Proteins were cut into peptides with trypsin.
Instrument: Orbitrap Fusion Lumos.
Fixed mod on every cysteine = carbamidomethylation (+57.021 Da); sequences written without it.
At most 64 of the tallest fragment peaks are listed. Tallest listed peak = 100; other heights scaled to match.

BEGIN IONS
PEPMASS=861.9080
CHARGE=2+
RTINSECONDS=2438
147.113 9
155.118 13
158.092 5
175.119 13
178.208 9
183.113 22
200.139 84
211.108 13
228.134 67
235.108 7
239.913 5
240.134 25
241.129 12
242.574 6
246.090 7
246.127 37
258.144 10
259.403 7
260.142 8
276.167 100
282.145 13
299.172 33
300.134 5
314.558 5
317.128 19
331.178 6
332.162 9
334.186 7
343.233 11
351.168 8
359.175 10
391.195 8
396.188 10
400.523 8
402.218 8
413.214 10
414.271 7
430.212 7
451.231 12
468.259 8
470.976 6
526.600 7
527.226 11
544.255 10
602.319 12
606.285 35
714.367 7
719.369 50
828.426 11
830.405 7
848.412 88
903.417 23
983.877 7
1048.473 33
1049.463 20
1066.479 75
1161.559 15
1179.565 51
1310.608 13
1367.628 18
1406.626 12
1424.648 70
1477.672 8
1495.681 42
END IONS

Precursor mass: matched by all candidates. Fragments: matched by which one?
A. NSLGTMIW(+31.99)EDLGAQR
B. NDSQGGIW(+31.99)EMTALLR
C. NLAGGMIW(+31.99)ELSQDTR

Candidate C: NLAGGMIW(+31.99)ELSQDTR.

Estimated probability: 90%
Interpreted peaks:
- 158.092: y1-NH3
- 175.119: y1
- 200.139: a2
- 211.108: b2-NH3
- 228.134: b2
- 246.090: int GGM
- 276.167: y2
- 282.145: b3-NH3
- 299.172: b3
- 317.128: int AGGM
- 332.162: int IW(+31.99)
- 359.175: int GGMI
- 391.195: y3
- 396.188: b5-NH3
- 413.214: b5
- 527.226: b6-NH3
- 544.255: b6
- 606.285: y5
- 719.369: y6
- 830.405: y7-H2O
- 848.412: y7
- 1048.473: y8-H2O
- 1049.463: y8-NH3
- 1066.479: y8
- 1161.559: y9-H2O
- 1179.565: y9
- 1310.608: y10
- 1367.628: y11
- 1406.626: y12-H2O
- 1424.648: y12
- 1477.672: y13-H2O
- 1495.681: y13